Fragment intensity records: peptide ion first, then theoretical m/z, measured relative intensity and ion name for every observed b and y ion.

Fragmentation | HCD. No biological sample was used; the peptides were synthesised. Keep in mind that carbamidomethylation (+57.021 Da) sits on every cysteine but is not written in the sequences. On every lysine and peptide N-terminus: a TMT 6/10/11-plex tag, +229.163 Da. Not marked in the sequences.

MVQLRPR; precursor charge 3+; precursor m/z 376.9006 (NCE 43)
768.484:4.0 = y(6)
701.422:2.0 = b(4)
669.415:5.0 = y(5)
588.338:14.0 = b(3)
541.357:4.0 = y(4)
460.279:45.0 = b(2)
429.265:1.0 = b(5)^2+
428.273:2.0 = y(3)
384.746:11.0 = y(6)^2+
361.211:100.0 = b(1)
335.211:6.0 = y(5)^2+
272.172:66.0 = y(2)
271.182:4.0 = y(4)^2+
175.119:60.0 = y(1)
136.589:2.0 = y(2)^2+

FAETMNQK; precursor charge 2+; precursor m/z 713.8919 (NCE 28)
1051.508:42.0 = b(7)
1050.545:75.0 = y(7)
979.508:34.0 = y(6)
923.449:31.0 = b(6)
850.465:72.0 = y(5)
809.406:30.0 = b(5)
749.418:37.0 = y(4)
678.366:48.0 = b(4)
618.377:49.0 = y(3)
577.318:98.0 = b(3)
504.334:28.0 = y(2)
448.276:60.0 = b(2)
377.239:100.0 = b(1)
376.276:65.0 = y(1)

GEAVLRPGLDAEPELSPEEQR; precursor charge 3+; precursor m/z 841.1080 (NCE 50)
1284.607:2.0 = y(11)
1237.710:4.0 = b(10)
1084.527:7.0 = y(9)
1009.599:3.0 = b(8)
987.474:1.0 = y(8)
858.432:6.0 = y(7)
855.525:2.0 = b(6)
832.446:2.0 = b(14)^2+
767.925:2.0 = b(13)^2+
745.348:7.0 = y(6)
719.399:9.0 = b(12)^2+
699.424:20.0 = b(5)
658.315:11.0 = y(5)
654.877:5.0 = b(11)^2+
619.359:35.0 = b(10)^2+
586.340:69.0 = b(4)
561.845:1.0 = b(9)^2+
561.263:2.0 = y(4)
505.303:1.0 = b(8)^2+
487.271:100.0 = b(3)
432.220:13.0 = y(3)
428.266:3.0 = b(6)^2+
416.234:71.0 = b(2)
373.177:6.0 = y(6)^2+
303.178:40.0 = y(2)
287.192:15.0 = b(1)
175.119:54.0 = y(1)

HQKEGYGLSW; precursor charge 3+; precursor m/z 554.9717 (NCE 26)
729.909:77.0 = b(9)^2+
686.393:100.0 = b(8)^2+
629.851:59.0 = b(7)^2+
601.340:16.0 = b(6)^2+
519.808:4.0 = b(5)^2+
495.288:1.0 = b(2)
491.298:5.0 = b(4)^2+
426.776:3.0 = b(3)^2+
367.229:3.0 = b(1)
292.129:34.0 = y(2)
205.097:25.0 = y(1)

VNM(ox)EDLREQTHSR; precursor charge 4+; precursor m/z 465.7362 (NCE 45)
757.359:17.0 = y(6)
709.328:1.0 = y(11)^2+
635.810:3.0 = y(10)^2+
628.316:13.0 = y(5)
590.317:3.0 = b(3)
571.289:10.0 = y(9)^2+
513.776:39.0 = y(8)^2+
500.258:17.0 = y(4)
457.234:6.0 = y(7)^2+
443.282:100.0 = b(2)
399.210:36.0 = y(3)
381.195:6.0 = y(9)^3+
379.183:2.0 = y(6)^2+
342.853:5.0 = y(8)^3+
329.239:81.0 = b(1)
262.151:66.0 = y(2)
250.632:2.0 = y(4)^2+
200.109:17.0 = y(3)^2+
175.119:49.0 = y(1)

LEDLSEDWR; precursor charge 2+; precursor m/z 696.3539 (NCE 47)
1031.509:3.0 = b(7)
920.411:2.0 = y(7)
916.482:2.0 = b(6)
805.384:9.0 = y(6)
787.440:5.0 = b(5)
700.408:8.0 = b(4)
692.300:2.0 = y(5)
605.268:1.0 = y(4)
587.324:61.0 = b(3)
476.225:8.0 = y(3)
472.297:15.0 = b(2)
361.198:100.0 = y(2)
343.254:21.0 = b(1)
175.119:70.0 = y(1)

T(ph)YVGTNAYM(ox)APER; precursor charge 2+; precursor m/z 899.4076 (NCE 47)
673.316:8.0 = b(3)
574.248:4.0 = b(2)
472.251:37.0 = y(4)
427.197:3.0 = y(7)^2+
411.184:19.0 = b(1)
401.214:39.0 = y(3)
304.162:6.0 = y(2)
175.119:100.0 = y(1)

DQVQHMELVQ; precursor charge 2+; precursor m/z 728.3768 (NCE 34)
1097.525:2.0 = b(7)
968.482:2.0 = b(6)
837.442:9.0 = b(5)
700.383:43.0 = b(4)
655.342:3.0 = b(9)^2+
605.808:23.0 = b(8)^2+
572.324:13.0 = b(3)
549.266:100.0 = b(7)^2+
484.745:25.0 = b(6)^2+
473.256:8.0 = b(2)
419.224:73.0 = b(5)^2+
345.197:6.0 = b(1)
246.145:5.0 = y(2)
147.076:10.0 = y(1)

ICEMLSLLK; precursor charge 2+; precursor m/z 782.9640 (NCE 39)
1222.674:40.0 = y(8)
1189.652:24.0 = b(8)
1076.568:31.0 = b(7)
1062.643:14.0 = y(7)
963.484:53.0 = b(6)
933.600:29.0 = y(6)
876.452:55.0 = b(5)
802.560:28.0 = y(5)
763.368:65.0 = b(4)
689.476:64.0 = y(4)
632.328:63.0 = b(3)
602.444:29.0 = y(3)
503.285:28.0 = b(2)
489.360:53.0 = y(2)
376.276:100.0 = y(1)
343.254:64.0 = b(1)

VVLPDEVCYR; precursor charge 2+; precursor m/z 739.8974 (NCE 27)
1304.676:11.0 = b(9)
1150.556:97.0 = y(9)
1141.612:16.0 = b(8)
1051.488:53.0 = y(8)
981.582:23.0 = b(7)
938.404:97.0 = y(7)
882.513:42.0 = b(6)
841.351:3.0 = y(6)
753.471:74.0 = b(5)
726.324:100.0 = y(5)
597.281:31.0 = y(4)
541.391:98.0 = b(3)
498.213:5.0 = y(3)
428.307:76.0 = b(2)
338.182:6.0 = y(2)
329.239:83.0 = b(1)
175.119:17.0 = y(1)

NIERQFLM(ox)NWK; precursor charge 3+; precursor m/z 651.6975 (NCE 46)
1130.652:10.0 = b(7)
1017.568:9.0 = b(6)
870.500:7.0 = b(5)
823.433:3.0 = y(4)
742.441:37.0 = b(4)
696.369:2.0 = b(9)^2+
676.398:35.0 = y(3)
639.347:2.0 = b(8)^2+
586.340:75.0 = b(3)
565.830:19.0 = b(7)^2+
562.355:46.0 = y(2)
509.288:20.0 = b(6)^2+
457.297:73.0 = b(2)
435.753:17.0 = b(5)^2+
376.276:100.0 = y(1)
371.724:55.0 = b(4)^2+
344.213:78.0 = b(1)